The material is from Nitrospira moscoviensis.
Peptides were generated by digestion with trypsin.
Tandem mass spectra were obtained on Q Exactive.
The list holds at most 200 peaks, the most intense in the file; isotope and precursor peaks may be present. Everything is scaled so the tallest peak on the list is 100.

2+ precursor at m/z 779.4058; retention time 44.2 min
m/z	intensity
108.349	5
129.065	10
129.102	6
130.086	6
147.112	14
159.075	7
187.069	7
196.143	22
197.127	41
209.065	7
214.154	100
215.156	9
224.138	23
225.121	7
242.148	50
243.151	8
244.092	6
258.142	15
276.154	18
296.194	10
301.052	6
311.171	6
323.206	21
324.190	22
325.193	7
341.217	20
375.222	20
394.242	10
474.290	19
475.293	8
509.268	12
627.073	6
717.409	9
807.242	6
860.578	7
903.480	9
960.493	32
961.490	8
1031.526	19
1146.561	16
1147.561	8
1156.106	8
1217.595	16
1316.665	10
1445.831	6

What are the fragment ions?
129.07 (int AG); 129.10 (y1-18); 130.09 (y1-17); 147.11 (y1); 159.08 (int AN[Deamidated]-28); 187.07 (int AN[Deamidated]); 214.15 (a2); 215.16 (a2+i); 224.14 (b2-18); 225.12 (b2-17); 242.15 (b2); 243.15 (b2+i); 244.09 (int N[Deamidated]AG); 258.14 (y2-18); 276.15 (y2); 323.21 (b3-18); 324.19 (b3-17); 325.19 (b3-17+i); 341.22 (b3); 375.22 (y3); 394.24 (b4-18); 474.29 (y4); 475.29 (y4+i); 509.27 (b5-18); 717.41 (y7); 903.48 (y9); 960.49 (y10); 961.49 (y10+i); 1031.53 (y11); 1146.56 (y12); 1147.56 (y12+i); 1217.60 (y13); 1316.67 (y14)

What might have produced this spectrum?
{"QIVAN[Deamidated]AGGEGSVVVEK": "99%"}

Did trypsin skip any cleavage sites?
Missed cleavages: none.

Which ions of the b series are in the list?
b2 and b3.